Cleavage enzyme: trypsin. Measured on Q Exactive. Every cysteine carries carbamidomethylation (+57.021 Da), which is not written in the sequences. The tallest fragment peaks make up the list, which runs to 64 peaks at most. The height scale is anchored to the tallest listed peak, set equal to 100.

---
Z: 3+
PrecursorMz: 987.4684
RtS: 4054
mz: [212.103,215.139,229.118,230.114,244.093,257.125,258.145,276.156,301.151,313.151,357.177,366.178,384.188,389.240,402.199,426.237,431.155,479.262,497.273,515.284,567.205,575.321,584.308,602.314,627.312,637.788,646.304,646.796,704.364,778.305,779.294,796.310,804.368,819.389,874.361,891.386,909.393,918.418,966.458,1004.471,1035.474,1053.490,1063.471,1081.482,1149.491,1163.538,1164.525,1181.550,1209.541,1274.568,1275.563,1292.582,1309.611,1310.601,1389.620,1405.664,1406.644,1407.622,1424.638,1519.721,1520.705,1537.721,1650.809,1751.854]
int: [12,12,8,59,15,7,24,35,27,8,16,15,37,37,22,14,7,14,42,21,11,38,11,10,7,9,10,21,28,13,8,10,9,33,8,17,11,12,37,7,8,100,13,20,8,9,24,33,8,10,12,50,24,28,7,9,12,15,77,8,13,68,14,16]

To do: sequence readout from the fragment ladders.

In neutral form, the 3+ precursor at m/z 987.4684 has a mass of 2959.383 Da.

Start at 19.018 (water plus a proton) and follow the y series from the C-terminus:
y2 276.156: +257.138 = a gap that fits E + K, or R + T (order open)
y3 389.240: +113.084 = L/I
y4 575.321: +186.081 = W
y5 704.364: +129.043 = E
y6 819.389: +115.025 = D
y7 966.458: +147.069 = F
y8 1053.490: +87.032 = S
y9 1181.550: +128.060 = Q
y10 1309.611: +128.061 = Q
y11 1424.638: +115.027 = D
y12 1537.721: +113.083 = L/I
y13 1650.809: +113.088 = L/I
y14 1751.854: +101.045 = T
Whole peptide (MH+) minus the last y ion: 1208.54 = an unassigned stretch

b ions: N-terminus first, starting mass one proton (1.007):
b(n) 230.114: +229.107 = a gap that fits Q + T (order open)
b(n) 301.151: +71.037 = A
b(n) 402.199: +101.048 = T
b(n) 515.284: +113.085 = L/I
b(n) 602.314: +87.030 = S
b(n) 804.368: +202.054 = a gap that fits D + S (order open)
b(n) 918.418: +114.050 = N
b(n) 1081.482: +163.064 = Y
b(n) 1209.541: +128.059 = Q

Combined: <229.107>ATLS<202.054>NYQTLLDQQSFDEWL<257.138>. These steps give only the mass of each gap. Leu and Ile weigh the same, so both are written L.

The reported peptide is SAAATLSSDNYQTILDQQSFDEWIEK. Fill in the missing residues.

SAA accounts for the 229.107 gap (calc. 229.106).
SD accounts for the 202.054 gap (calc. 202.059).
EK accounts for the 257.138 gap (calc. 257.138).
Calculated mass 2959.372 Da; observed 2959.383 Da.

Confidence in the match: 99%
Marked peaks: 212.103 b3-H2O, 215.139 internal TL, 229.118 internal LD, 230.114 b3, 244.093 internal DQ, 257.125 internal QQ, 258.145 y2-H2O, 276.156 y2, 301.151 b4, 357.177 internal LDQ, 384.188 b5-H2O, 389.240 y3, 402.199 b5, 431.155 internal DEW, 497.273 b6-H2O, 515.284 b6, 575.321 y4, 584.308 b7-H2O, 602.314 b7, 646.304 y10-H2O++, 646.796 y10-NH3++, 704.364 y5, 804.368 b9, 819.389 y6, 918.418 b10, 966.458 y7, 1035.474 y8-H2O, 1053.490 y8, 1063.471 b11-H2O, 1081.482 b11, 1163.538 y9-H2O, 1164.525 y9-NH3, 1181.550 y9, 1209.541 b12, 1292.582 b13-H2O, 1309.611 y10, 1310.601 y10 13C, 1405.664 b14-H2O, 1406.644 b14-NH3, 1407.622 y11-NH3, 1424.638 y11, 1519.721 b15-NH3, 1520.705 y12-NH3, 1537.721 y12, 1650.809 y13, 1751.854 y14